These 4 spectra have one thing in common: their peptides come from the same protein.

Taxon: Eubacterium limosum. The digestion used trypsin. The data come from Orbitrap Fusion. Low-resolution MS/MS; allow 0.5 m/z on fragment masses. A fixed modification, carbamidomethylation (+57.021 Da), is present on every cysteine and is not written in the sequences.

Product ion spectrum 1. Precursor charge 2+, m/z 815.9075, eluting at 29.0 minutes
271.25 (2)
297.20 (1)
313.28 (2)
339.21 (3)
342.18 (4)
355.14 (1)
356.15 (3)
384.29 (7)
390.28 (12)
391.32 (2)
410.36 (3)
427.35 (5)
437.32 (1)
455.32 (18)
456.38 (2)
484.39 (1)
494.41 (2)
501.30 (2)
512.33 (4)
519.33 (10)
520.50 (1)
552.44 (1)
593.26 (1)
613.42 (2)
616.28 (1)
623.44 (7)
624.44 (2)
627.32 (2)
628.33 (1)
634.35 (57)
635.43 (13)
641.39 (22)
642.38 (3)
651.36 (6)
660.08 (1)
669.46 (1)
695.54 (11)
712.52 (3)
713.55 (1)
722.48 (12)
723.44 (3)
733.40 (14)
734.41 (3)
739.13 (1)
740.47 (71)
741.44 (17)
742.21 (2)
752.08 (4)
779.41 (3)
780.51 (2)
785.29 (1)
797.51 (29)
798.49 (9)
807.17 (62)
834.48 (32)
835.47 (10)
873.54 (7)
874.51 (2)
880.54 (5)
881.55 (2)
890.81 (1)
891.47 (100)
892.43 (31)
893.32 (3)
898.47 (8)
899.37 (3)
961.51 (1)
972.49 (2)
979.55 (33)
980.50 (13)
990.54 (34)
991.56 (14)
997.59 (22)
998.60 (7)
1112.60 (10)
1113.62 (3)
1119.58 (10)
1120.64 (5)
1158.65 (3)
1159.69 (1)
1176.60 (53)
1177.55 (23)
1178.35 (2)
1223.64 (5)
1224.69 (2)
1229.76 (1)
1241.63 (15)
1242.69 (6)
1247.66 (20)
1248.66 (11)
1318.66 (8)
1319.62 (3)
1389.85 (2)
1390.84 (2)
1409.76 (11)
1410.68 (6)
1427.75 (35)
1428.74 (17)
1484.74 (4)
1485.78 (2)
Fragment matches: y3 = 390.28, y4 = 519.33, y5 = 634.35, y6 = 733.40, y7 = 834.48, y8 = 891.47, y9 = 990.54, y10 = 1119.58, y11 = 1176.60, y12 = 1247.66, y13 = 1318.66, y14²⁺ = 695.54, y15²⁺ = 752.08, b4 = 313.28, b5 = 384.29, b6 = 455.32, b7 = 512.33, b8 = 641.39, b9 = 740.47, b10 = 797.51, b11 = 898.47, b12 = 997.59, b13 = 1112.60, b14 = 1241.63, b15 = 1427.75, b16 = 1484.74, y4-H2O = 501.30, y8-H2O = 873.54, y11-H2O = 1158.65, b8-H2O = 623.44, b9-H2O = 722.48, b10-H2O = 779.41, b11-H2O = 880.54, b12-H2O = 979.55, b14-H2O = 1223.64, b15-H2O = 1409.76, a6 = 427.35, a8 = 613.42, a9 = 712.52, precursor-H2O²⁺ = 807.17, y3 13C = 391.32, b6 13C = 456.38, y4 13C = 520.50, y5 13C = 635.43, b8 13C = 642.38, y6 13C = 734.41, b9 13C = 741.44, b10-H2O 13C = 780.51, b10 13C = 798.49, y7 13C = 835.47, b11-H2O 13C = 881.55, y8 13C = 892.43, b11 13C = 899.37, b12-H2O 13C = 980.50, y9 13C = 991.56, b12 13C = 998.60, b13 13C = 1113.62, y10 13C = 1120.64, y11-H2O 13C = 1159.69, y11 13C = 1177.55, b14-H2O 13C = 1224.69, b14 13C = 1242.69, y12 13C = 1248.66, y13 13C = 1319.62, b15-H2O 13C = 1410.68, b15 13C = 1428.74
Plausible peptides:
#1 GAIAAAGEVGTVDEWGK | 0.99

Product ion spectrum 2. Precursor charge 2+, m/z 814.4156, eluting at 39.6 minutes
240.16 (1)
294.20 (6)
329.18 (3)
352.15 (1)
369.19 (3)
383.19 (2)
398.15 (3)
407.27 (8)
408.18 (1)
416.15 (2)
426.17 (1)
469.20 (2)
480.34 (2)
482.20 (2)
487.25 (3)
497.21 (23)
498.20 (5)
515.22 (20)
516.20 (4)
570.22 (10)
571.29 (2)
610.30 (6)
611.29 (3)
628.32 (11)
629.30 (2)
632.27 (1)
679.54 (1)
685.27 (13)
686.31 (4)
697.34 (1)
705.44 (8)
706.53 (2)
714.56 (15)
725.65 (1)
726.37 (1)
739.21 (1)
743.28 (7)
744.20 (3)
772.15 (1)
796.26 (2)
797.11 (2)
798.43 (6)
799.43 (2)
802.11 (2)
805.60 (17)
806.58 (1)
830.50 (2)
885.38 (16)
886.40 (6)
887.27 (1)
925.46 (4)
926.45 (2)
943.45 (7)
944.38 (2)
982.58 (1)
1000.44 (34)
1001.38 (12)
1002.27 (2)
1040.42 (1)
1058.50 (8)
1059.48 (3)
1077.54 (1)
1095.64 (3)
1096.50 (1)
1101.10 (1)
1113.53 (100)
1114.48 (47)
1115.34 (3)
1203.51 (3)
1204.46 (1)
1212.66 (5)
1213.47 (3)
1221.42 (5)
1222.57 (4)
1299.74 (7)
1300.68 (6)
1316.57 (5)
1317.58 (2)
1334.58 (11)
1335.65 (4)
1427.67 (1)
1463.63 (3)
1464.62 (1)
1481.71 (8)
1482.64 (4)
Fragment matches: y2 = 294.20, y3 = 407.27, y4 = 570.22, y5 = 685.27, y6 = 798.43, y7 = 885.38, y8 = 1000.44, y9 = 1113.53, y10 = 1212.66, y11 = 1299.74, y12²⁺ = 714.56, b3 = 329.18, b4 = 416.15, b5 = 515.22, b6 = 628.32, b7 = 743.28, b8 = 830.50, b9 = 943.45, b10 = 1058.50, b11 = 1221.42, b12 = 1334.58, b13 = 1481.71, y9-H2O = 1095.64, b4-H2O = 398.15, b5-H2O = 497.21, b6-H2O = 610.30, b9-H2O = 925.46, b11-H2O = 1203.51, b12-H2O = 1316.57, b13-H2O = 1463.63, a5 = 487.25, precursor-H2O²⁺ = 805.60, y3 13C = 408.18, b5 13C = 516.20, y4 13C = 571.29, b6 13C = 629.30, y5 13C = 686.31, b7 13C = 744.20, y6 13C = 799.43, y7 13C = 886.40, b9 13C = 944.38, y8 13C = 1001.38, b10 13C = 1059.48, y9 13C = 1114.48, y10 13C = 1213.47, b11 13C = 1222.57, y11 13C = 1300.68, b12 13C = 1335.65, b13 13C = 1482.64
Plausible peptides:
#1 AEQSVLDSLDYLFK | 0.99

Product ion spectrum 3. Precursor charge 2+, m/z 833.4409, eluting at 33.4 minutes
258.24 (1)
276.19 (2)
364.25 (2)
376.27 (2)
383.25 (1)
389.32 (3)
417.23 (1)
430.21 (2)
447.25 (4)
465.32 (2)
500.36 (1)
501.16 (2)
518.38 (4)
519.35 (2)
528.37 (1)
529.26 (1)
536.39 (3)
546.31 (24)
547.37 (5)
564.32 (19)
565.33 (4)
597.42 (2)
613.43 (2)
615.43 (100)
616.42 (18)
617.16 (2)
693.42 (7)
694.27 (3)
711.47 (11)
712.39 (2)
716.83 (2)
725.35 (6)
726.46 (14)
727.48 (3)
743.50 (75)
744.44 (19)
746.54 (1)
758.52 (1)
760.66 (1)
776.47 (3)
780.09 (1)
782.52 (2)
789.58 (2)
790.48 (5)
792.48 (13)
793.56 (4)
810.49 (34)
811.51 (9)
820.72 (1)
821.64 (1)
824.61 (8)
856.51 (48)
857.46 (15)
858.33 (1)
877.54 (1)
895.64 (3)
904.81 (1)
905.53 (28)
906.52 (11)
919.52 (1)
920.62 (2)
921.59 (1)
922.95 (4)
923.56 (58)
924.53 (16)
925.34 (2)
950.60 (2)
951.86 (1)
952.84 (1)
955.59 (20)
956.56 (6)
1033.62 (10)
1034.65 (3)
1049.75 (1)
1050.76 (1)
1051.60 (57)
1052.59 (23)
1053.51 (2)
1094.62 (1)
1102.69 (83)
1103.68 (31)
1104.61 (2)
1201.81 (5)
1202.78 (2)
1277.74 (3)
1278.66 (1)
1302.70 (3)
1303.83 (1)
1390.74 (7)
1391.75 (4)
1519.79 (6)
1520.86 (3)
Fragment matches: y2 = 276.19, y3 = 389.32, y4 = 518.38, y5 = 615.43, y6 = 743.50, y7 = 856.51, y8 = 955.59, y9 = 1102.69, y10 = 1201.81, y11 = 1302.70, b5 = 564.32, b6 = 711.47, b7 = 810.49, b8 = 923.56, b9 = 1051.60, b11 = 1277.74, b12 = 1390.74, b13 = 1519.79, y6-NH3 = 726.46, b4-H2O = 447.25, b5-H2O = 546.31, b6-H2O = 693.42, b7-H2O = 792.48, b8-H2O = 905.53, b9-H2O = 1033.62, a5 = 536.39, a8 = 895.64, precursor-H2O²⁺ = 824.61, y4 13C = 519.35, b5-H2O 13C = 547.37, b5 13C = 565.33, y5 13C = 616.42, b6-H2O 13C = 694.27, b6 13C = 712.39, y6-NH3 13C = 727.48, y6 13C = 744.44, b7-H2O 13C = 793.56, b7 13C = 811.51, y7 13C = 857.46, b8-H2O 13C = 906.52, b8 13C = 924.53, y8 13C = 956.56, b9 13C = 1052.59, y9 13C = 1103.68, y10 13C = 1202.78, b11 13C = 1278.66, y11 13C = 1303.83, b12 13C = 1391.75, b13 13C = 1520.86
Plausible peptides:
#1 AYETVFVLQPELEK | 0.99

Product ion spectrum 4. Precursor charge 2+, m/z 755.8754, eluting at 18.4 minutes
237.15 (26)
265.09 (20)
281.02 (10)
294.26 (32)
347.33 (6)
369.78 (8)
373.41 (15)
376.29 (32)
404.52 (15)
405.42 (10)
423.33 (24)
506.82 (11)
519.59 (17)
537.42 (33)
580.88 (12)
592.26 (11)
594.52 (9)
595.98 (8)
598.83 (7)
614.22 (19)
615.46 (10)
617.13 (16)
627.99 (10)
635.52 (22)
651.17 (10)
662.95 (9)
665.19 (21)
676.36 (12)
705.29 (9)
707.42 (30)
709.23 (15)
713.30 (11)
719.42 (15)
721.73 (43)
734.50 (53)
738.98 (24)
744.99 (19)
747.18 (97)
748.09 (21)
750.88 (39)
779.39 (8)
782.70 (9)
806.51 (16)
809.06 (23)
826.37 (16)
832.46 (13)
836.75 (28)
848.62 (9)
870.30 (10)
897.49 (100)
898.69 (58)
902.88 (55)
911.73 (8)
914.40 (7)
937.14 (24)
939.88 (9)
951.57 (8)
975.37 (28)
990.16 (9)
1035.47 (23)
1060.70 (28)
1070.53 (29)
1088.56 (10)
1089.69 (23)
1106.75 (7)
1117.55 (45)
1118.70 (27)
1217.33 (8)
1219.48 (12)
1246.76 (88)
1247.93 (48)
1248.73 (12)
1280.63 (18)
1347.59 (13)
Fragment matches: y2 = 294.26, y3 = 423.33, y5 = 635.52, y6 = 734.50, y7 = 897.49, y8 = 1060.70, y9 = 1117.55, y10 = 1246.76, y11 = 1347.59, b2 = 265.09, b5 = 614.22, b8 = 975.37, b9 = 1088.56, b3-H2O = 376.29, b9-H2O = 1070.53, a2 = 237.15, precursor-H2O²⁺ = 747.18, y9 13C = 1118.70, y10 13C = 1247.93
Plausible peptides:
#1 YTEGYYVVIEFK | 0.99

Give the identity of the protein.
Small ribosomal subunit protein bS6 (rpsF, A0A0U2VS47).

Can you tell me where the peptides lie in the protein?
AYETVFVLQPELEK (3-16), GAIAAAGEVGTVDEWGK (28-44), YTEGYYVVIEFK (55-66), AEQSVLDSLDYLFK (67-80).

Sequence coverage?
Sequence coverage: 57/95 residues, 60%.